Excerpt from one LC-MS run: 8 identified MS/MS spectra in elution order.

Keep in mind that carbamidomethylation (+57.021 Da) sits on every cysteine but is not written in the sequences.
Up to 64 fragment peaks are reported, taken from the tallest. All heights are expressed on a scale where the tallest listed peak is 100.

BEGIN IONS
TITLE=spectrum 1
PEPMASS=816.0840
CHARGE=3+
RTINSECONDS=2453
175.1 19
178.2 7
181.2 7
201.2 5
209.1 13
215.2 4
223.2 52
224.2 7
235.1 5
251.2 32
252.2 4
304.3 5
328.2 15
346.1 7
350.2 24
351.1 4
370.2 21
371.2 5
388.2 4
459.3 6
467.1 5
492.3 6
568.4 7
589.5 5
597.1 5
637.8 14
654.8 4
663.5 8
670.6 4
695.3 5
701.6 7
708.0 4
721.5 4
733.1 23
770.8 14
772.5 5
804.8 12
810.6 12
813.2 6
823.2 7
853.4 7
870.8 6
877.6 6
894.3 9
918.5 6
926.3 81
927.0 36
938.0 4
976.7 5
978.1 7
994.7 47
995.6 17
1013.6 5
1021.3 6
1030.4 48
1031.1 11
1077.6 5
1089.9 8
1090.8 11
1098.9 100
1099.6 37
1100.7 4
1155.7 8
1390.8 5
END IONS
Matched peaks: 175.1 (y_1), 492.3 (y_4), 894.3 (y_8), 813.2 (y_14^2), 926.3 (y_16^2), 994.7 (y_17^2), 1030.4 (y_18^2), 1098.9 (y_19^2), 733.1 (y_19^3), 770.8 (y_20^3), 251.2 (b_2), 388.2 (b_3), 459.3 (b_4), 978.1 (b_17^2), 328.2 (y_3-NH3), 370.2 (b_3-H2O), 223.2 (a_2), 568.4 (a_5), 1089.9 (y_19-H2O^2 or y_19-NH3^2), 371.2 (b_3-H2O M+1)
Putative peptide: HIHAHPELGRQEFATTEFVAR (99%)
PTMs: none
Monoisotopic mass: 2445.2302 Da
Precursor error: -0.0 ppm
Intensity explained: 58%

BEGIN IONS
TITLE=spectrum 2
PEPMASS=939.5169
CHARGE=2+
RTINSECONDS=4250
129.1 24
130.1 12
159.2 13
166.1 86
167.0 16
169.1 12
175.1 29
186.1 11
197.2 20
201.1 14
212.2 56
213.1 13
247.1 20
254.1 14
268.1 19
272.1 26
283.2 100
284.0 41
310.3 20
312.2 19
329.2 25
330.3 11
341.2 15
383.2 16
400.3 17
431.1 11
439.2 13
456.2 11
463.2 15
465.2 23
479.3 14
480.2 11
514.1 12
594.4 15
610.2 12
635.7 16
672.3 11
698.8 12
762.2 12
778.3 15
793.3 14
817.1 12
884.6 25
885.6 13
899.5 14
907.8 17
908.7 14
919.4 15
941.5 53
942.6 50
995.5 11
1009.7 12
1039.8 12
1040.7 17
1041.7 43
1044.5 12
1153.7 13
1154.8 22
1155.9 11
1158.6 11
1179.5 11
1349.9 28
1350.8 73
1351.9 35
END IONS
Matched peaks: 175.1 (y_1), 329.2 (y_3), 400.3 (y_4), 884.6 (y_10), 941.5 (y_11), 1040.7 (y_12), 1153.7 (y_13), 1349.9 (y_15), 247.1 (b_2), 312.2 (y_3-NH3), 919.4 (b_9-H2O), 885.6 (y_10 M+1)
Putative peptide: VM[Oxidation]PNAPVIVGGGVSALAPGR (90%)
PTMs: oxidation on M2
Monoisotopic mass: 1877.0193 Da
Precursor error: -0.0 ppm
Intensity explained: 20%
Protein: Pyrroline-5-carboxylate reductase (proC, I7F763)
Species: Mycolicibacterium smegmatis

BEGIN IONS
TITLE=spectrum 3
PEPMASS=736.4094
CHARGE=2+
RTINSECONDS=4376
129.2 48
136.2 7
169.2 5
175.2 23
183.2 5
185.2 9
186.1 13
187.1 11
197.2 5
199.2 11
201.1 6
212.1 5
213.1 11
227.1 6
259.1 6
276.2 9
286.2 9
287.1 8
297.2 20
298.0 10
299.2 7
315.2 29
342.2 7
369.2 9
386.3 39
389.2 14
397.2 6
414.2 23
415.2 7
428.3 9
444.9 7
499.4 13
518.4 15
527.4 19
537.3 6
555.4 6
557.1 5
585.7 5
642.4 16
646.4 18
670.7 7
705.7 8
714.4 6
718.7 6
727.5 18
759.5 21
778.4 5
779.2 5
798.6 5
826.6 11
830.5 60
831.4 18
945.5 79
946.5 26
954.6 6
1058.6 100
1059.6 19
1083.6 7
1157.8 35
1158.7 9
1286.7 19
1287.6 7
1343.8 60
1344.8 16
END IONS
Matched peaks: 175.2 (y_1), 276.2 (y_2), 389.2 (y_3), 518.4 (y_4), 646.4 (y_5), 759.5 (y_6), 830.5 (y_7), 945.5 (y_8), 1058.6 (y_9), 1157.8 (y_10), 1286.7 (y_11), 1343.8 (y_12), 186.1 (b_2), 315.2 (b_3), 414.2 (b_4), 527.4 (b_5), 642.4 (b_6), 826.6 (b_8), 954.6 (b_9), 1083.6 (b_10), 259.1 (y_2-NH3), 169.2 (b_2-NH3), 297.2 (b_3-H2O), 397.2 (b_4-NH3), 386.3 (a_4), 499.4 (a_5), 798.6 (a_8), 727.5 (precursor-H2O^2), 415.2 (b_4 M+1), 831.4 (y_7 M+1), 946.5 (y_8 M+1), 1059.6 (y_9 M+1), 1158.7 (y_10 M+1), 1287.6 (y_11 M+1), 1344.8 (y_12 M+1)
Putative peptide: KGEVLDALQELTR (99%)
PTMs: none
Monoisotopic mass: 1470.8042 Da
Precursor error: +0.0 ppm
Intensity explained: 76%
Protein: R3H domain-containing protein (MSMEG_6941, A0R7J6)
Species: Mycolicibacterium smegmatis

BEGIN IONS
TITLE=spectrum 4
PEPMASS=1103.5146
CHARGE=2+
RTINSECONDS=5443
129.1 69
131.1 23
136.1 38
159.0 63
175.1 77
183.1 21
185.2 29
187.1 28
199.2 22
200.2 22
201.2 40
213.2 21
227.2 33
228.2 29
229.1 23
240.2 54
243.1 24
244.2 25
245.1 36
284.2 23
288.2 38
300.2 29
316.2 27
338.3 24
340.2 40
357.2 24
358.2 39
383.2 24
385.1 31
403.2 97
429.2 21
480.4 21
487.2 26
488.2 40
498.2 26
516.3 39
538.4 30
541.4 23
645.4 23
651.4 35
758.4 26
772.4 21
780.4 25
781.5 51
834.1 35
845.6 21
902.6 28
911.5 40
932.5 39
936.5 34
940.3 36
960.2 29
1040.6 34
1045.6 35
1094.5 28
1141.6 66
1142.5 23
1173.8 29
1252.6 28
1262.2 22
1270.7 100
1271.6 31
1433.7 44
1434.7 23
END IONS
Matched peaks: 175.1 (y_1), 338.3 (y_2), 538.4 (y_4), 651.4 (y_5), 780.4 (y_6), 911.5 (y_7), 1040.6 (y_8), 1141.6 (y_9), 1270.7 (y_10), 1433.7 (y_11), 781.5 (y_12^2), 902.6 (y_14^2), 960.2 (y_15^2), 159.0 (b_2), 288.2 (b_3), 403.2 (b_4), 516.3 (b_5), 645.4 (b_6), 936.5 (b_8), 1252.6 (y_10-H2O), 772.4 (y_12-H2O^2), 385.1 (b_4-H2O), 498.2 (b_5-H2O), 131.1 (a_2), 488.2 (a_5), 1094.5 (precursor-H2O^2), 136.1 (Imm-Y), 1142.5 (y_9 M+1), 1271.6 (y_10 M+1), 1434.7 (y_11 M+1)
Putative peptide: SAEDLEKYETEMELSLYR (99%)
PTMs: none
Monoisotopic mass: 2205.0147 Da
Precursor error: -0.0 ppm
Intensity explained: 54%
Protein: DUF2469 family protein (MSMEI_2382, I7FBG0)
Species: Mycolicibacterium smegmatis

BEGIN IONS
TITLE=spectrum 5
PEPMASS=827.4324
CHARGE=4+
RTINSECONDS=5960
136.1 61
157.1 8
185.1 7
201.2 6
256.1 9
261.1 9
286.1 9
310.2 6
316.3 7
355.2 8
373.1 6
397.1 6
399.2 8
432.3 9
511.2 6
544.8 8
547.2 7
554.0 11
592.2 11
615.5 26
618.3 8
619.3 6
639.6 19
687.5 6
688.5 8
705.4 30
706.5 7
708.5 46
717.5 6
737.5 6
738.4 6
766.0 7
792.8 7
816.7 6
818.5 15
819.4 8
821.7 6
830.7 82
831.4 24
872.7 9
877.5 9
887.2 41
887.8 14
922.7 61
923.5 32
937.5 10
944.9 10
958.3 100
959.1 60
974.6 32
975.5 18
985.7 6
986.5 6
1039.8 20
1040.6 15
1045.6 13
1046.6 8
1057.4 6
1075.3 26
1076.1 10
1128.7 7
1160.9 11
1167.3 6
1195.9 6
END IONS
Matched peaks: 432.3 (y_4), 618.3 (y_6), 705.4 (y_7), 818.5 (y_8), 974.6 (y_10), 1045.6 (y_11), 355.2 (b_7^2), 737.5 (b_15^2), 766.0 (b_16^2), 830.7 (b_17^2), 554.0 (b_17^3), 887.2 (b_18^2), 922.7 (b_19^2), 958.3 (b_20^2), 1039.8 (b_21^2), 1075.3 (b_22^2), 1167.3 (b_24^2), 1195.9 (b_25^2), 615.5 (y_13^2 or b_19^3), 136.1 (Imm-Y), 706.5 (y_7 M+1), 819.4 (y_8 M+1), 975.5 (y_10 M+1), 1046.6 (y_11 M+1)
Putative peptide: RGHSAAETIVAGHSVGEIAAYAIAGVISADDAVK (99%)
PTMs: none
Monoisotopic mass: 3305.7004 Da
Precursor error: +0.0 ppm
Intensity explained: 57%
Protein: Malonyl CoA-acyl carrier protein transacylase (fabD, A0R0B2)
Species: Mycolicibacterium smegmatis

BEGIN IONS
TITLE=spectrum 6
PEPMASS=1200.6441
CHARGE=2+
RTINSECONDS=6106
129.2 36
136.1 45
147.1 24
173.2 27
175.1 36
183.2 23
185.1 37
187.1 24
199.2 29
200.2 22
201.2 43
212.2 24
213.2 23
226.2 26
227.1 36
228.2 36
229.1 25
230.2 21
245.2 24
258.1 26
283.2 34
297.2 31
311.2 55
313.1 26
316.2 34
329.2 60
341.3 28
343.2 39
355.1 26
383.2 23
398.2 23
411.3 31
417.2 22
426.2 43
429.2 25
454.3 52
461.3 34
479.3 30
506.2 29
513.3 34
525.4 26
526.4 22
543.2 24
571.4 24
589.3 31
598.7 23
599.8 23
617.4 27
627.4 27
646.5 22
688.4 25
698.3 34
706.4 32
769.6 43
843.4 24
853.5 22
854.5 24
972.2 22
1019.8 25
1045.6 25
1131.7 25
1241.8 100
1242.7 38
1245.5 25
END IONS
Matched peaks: 147.1 (y_1), 513.3 (y_5), 627.4 (y_7), 698.3 (y_8), 769.6 (y_9), 1045.6 (y_11), 1241.8 (y_13), 129.2 (b_2), 329.2 (b_4), 706.4 (b_7), 398.2 (y_4-H2O), 311.2 (b_4-H2O), 589.3 (b_6-H2O), 688.4 (b_7-H2O), 136.1 (Imm-Y), 1242.7 (y_13 M+1)
Putative peptide: GASIYDVPEGGIPVYIAAGGPVVAK (90%)
PTMs: none
Monoisotopic mass: 2399.2737 Da
Precursor error: -0.0 ppm
Intensity explained: 32%
Protein: F420-dependent glucose-6-phosphate dehydrogenase (fgd, A0QQJ4)
Species: Mycolicibacterium smegmatis

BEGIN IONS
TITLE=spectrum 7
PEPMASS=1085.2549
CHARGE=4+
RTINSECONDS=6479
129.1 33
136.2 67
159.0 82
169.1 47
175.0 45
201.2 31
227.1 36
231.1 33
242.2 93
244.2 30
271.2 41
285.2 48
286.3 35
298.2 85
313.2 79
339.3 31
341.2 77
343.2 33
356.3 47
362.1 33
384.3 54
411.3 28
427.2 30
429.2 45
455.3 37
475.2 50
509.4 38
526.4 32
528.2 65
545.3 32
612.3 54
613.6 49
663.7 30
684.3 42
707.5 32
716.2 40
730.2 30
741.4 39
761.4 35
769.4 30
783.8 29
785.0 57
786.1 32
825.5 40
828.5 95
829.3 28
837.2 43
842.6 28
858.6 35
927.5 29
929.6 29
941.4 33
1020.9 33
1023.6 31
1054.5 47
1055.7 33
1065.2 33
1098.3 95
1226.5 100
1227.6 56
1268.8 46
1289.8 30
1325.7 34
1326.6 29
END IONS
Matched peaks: 175.0 (y_1), 475.2 (y_4), 612.3 (y_5), 741.4 (y_6), 828.5 (y_7), 941.4 (y_8), 1054.5 (y_9), 1226.5 (y_11), 1325.7 (y_12), 663.7 (y_12^2), 785.0 (y_14^2), 1098.3 (y_20^2), 129.1 (b_2), 242.2 (b_3), 313.2 (b_4), 384.3 (b_5), 455.3 (b_6), 837.2 (b_16^2), 427.2 (a_6), 136.2 (Imm-Y), 159.0 (Imm-W), 829.3 (y_7 M+1), 1055.7 (y_9 M+1), 1227.6 (y_11 M+1), 1326.6 (y_12 M+1)
Putative peptide: AGIAAAEYAQNHNFVDMPENPAEMVVGWVGDILSEHGNER (90%)
PTMs: none
Monoisotopic mass: 4336.9906 Da
Precursor error: -0.0 ppm
Intensity explained: 47%
Protein: Succinate dehydrogenase flavoprotein subunit (sdhA, I7FYK4)
Species: Mycolicibacterium smegmatis

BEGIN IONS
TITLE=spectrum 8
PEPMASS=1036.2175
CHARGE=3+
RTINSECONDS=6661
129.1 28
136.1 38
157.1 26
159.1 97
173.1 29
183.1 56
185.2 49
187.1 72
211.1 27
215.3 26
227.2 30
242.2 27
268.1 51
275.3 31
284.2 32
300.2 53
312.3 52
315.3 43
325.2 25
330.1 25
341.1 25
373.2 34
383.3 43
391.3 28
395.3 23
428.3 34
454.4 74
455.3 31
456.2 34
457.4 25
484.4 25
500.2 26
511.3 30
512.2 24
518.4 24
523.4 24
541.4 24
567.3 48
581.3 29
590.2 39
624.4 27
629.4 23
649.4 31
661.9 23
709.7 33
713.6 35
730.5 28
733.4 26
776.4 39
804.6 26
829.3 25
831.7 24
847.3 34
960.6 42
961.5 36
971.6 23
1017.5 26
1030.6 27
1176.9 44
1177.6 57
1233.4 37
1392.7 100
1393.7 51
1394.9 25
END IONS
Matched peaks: 275.3 (y_2), 518.4 (y_5), 649.4 (y_6), 325.2 (y_6^2), 1392.7 (y_12), 1176.9 (y_21^2), 1233.4 (y_22^2), 187.1 (b_2), 300.2 (b_3), 129.1 (y_1-H2O), 500.2 (y_5-H2O), 383.3 (b_4-H2O), 624.4 (b_7-H2O), 159.1 (a_2), 1030.6 (precursor-H2O^3), 136.1 (Imm-Y), 1393.7 (y_12 M+1)
Putative peptide: SVLTALGLPITYDADALPQLLEYMAGDKK (90%)
PTMs: none
Monoisotopic mass: 3105.6308 Da
Precursor error: -0.0 ppm
Intensity explained: 33%
Protein: 3-dehydroquinate synthase (aroB, I7G891)
Species: Mycolicibacterium smegmatis

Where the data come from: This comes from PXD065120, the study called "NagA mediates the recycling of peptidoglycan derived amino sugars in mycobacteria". The sample was obtained from Mycolicibacterium smegmatis. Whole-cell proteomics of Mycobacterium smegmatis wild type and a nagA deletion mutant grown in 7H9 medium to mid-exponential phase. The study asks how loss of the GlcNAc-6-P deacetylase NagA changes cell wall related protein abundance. Protease used: trypsin. Spectra were acquired on Orbitrap Fusion. MS2 resolution: low (0.5 m/z tolerance).